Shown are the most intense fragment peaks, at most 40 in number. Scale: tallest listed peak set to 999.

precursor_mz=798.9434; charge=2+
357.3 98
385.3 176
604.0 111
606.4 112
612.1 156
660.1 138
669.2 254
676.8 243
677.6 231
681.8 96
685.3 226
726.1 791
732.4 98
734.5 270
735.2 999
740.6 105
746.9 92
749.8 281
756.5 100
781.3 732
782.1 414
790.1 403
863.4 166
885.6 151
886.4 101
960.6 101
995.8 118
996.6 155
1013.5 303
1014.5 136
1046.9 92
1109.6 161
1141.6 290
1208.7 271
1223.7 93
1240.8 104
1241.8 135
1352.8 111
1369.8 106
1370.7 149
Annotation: 357.3 b_3, 685.3 y_11(2+), 726.1 b_12(2+), 734.5 y_6, 790.1 p-H2O(2+), 863.4 b_7, 885.6 y_7, 886.4 y_7+i, 1013.5 y_8, 1014.5 y_8+i, 1109.6 b_9, 1141.6 y_9, 1208.7 b_10, 1223.7 y_10-NH3, 1352.8 y_11-NH3, 1369.8 y_11
Top hit: VKEVKQEFVVQNK + a sodium ion in place of a proton (+21.982 Da) (site open)
Confidence: fairly high
Organism: Trypanosoma brucei
Precursor neutral mass: 1595.872 Da

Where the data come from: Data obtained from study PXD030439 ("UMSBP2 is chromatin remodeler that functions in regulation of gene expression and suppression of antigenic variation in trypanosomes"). Taxon: Trypanosoma brucei. Proteolysis was carried out with trypsin. The instrument was LTQ Orbitrap, and the fragmentation method was CID. Expect fragment mass errors of up to 0.5 m/z.